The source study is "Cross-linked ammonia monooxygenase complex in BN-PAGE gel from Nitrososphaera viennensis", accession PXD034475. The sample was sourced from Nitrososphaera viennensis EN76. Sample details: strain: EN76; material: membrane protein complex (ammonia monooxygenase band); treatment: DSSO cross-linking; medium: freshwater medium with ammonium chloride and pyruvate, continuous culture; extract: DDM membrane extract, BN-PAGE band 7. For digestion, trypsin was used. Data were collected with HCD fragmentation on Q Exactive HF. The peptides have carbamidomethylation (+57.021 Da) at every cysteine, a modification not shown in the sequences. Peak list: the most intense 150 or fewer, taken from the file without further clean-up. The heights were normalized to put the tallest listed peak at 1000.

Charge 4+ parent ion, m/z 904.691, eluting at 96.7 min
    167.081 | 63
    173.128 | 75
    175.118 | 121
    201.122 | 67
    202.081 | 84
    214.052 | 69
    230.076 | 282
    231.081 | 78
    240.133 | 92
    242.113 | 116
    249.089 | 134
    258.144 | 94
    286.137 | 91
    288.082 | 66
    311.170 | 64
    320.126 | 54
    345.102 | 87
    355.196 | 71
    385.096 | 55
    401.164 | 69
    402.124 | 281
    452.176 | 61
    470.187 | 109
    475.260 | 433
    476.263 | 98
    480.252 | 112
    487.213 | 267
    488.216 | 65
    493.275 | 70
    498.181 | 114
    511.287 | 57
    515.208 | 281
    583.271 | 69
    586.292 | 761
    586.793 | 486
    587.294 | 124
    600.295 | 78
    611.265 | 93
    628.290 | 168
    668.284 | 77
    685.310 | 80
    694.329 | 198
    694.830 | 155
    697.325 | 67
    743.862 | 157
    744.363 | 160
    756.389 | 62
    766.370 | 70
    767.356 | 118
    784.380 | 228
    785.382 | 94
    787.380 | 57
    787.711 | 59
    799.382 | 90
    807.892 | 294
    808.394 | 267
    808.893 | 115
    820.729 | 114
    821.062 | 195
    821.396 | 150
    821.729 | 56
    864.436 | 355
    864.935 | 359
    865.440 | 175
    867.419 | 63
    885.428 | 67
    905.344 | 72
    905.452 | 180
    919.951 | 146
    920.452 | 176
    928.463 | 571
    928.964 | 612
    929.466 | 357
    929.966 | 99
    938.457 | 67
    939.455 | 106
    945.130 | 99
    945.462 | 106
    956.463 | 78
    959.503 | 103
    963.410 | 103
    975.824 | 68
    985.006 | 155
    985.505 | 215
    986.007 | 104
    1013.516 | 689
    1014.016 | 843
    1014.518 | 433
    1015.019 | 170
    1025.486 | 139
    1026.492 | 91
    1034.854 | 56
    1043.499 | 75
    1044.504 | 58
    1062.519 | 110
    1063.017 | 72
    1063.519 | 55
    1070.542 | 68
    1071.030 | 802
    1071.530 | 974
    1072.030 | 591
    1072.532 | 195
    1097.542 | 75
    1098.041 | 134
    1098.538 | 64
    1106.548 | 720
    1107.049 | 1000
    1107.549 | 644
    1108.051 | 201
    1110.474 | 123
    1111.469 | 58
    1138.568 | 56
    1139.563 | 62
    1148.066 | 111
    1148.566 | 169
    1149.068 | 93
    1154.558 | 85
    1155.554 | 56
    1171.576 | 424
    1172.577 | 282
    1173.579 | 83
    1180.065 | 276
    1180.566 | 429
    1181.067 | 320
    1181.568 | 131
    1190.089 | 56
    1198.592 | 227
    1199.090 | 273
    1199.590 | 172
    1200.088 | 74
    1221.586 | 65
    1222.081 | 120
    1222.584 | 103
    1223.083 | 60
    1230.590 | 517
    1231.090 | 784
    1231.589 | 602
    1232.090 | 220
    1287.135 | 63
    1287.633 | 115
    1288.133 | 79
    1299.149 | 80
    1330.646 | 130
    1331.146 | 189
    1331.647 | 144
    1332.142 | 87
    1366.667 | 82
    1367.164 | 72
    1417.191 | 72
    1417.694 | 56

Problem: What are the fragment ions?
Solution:
173.13  internal-VT-CO
175.12  y1+
201.12  internal-VT
202.08  a2+
230.08  b2+
231.08  internal-TM(ox)-H2O
240.13  internal-GVT-H2O
249.09  internal-TM(ox)
258.14  internal-GVT
286.14  internal-DGL
288.08  internal-DDG
320.13  internal-TM(ox)A
345.10  b3+
385.10  b4-NH3+
401.16  internal-DDGL
402.12  b4+
475.26  y4+
476.26  y4+ iso1
480.25  y8++
487.21  a5+
488.22  a5+ iso1
498.18  b5-NH3+
515.21  b5+
586.29  y10++
586.79  y10++ iso1
587.29  y10++ iso2
600.30  a6+
611.27  b6-NH3+
628.29  b6+
668.28  b7-NH3+
685.31  b7+
694.33  y12++
694.83  y12++ iso1
697.33  internal-PDRNVD
743.86  y13++
744.36  y13++ iso1
756.39  a8+
766.37  b8-H2O+
767.36  b8-NH3+
784.38  b8+
785.38  b8+ iso1
799.38  y14-NH3++
807.89  y14++
808.39  y14++ iso1
808.89  y14++ iso2
820.73  y22+++
821.06  y22+++ iso1
821.40  y22+++ iso2
821.73  y22+++ iso3
864.44  y15++
864.94  y15++ iso1
865.44  y15++ iso2
867.42  b9-H2O+
885.43  b9+
919.95  y16-NH3++
920.45  y16-NH3++ iso1
928.46  y16++
928.96  y16++ iso1
929.47  y16++ iso2
929.97  y16++ iso3
938.46  b10-H2O+
956.46  b10+
959.50  y8+
985.01  y17++
985.51  y17++ iso1
986.01  y17++ iso2
1013.52  y18++
1014.02  y18++ iso1
1014.52  y18++ iso2
1015.02  y18++ iso3
1025.49  b11-H2O+
1026.49  b11-H2O+ iso1
1043.50  b11+
1044.50  b11+ iso1
1062.52  y19-NH3++
1063.02  y19-NH3++ iso1
1063.52  y19-NH3++ iso2
1071.03  y19++
1071.53  y19++ iso1
1072.03  y19++ iso2
1072.53  y19++ iso3
1097.54  y20-H2O++
1098.04  y20-NH3++
1098.54  y20-NH3++ iso1
1106.55  y20++
1107.05  y20++ iso1
1107.55  y20++ iso2
1108.05  y20++ iso3
1138.57  b12-H2O+
1139.56  b12-NH3+
1148.07  y21-CH4SO++
1148.57  y21-CH4SO++ iso1
1149.07  y21-CH4SO++ iso2
1154.56  y10-NH3+
1155.55  y10-NH3+ iso1
1171.58  y10+
1172.58  y10+ iso1
1173.58  y10+ iso2
1180.07  y21++
1180.57  y21++ iso1
1181.07  y21++ iso2
1181.57  y21++ iso3
1198.59  y22-CH4SO++
1199.09  y22-CH4SO++ iso1
1199.59  y22-CH4SO++ iso2
1200.09  y22-CH4SO++ iso3
1221.59  y22-H2O++
1222.08  y22-NH3++
1222.58  y22-NH3++ iso1
1223.08  y22-NH3++ iso2
1230.59  y22++
1231.09  y22++ iso1
1231.59  y22++ iso2
1232.09  y22++ iso3
1287.14  y23++
1287.63  y23++ iso1
1288.13  y23++ iso2
1330.65  y24++
1331.15  y24++ iso1
1331.65  y24++ iso2
1332.14  y24++ iso3

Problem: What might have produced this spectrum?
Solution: NDDGLLGVTASITM(ox)AN(deam)GIQLQVTDPDRNVDTAQR (0.99)

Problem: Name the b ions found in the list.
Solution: b2, b3, b4, b5, b6, b7, b8, b9, b10 and b11.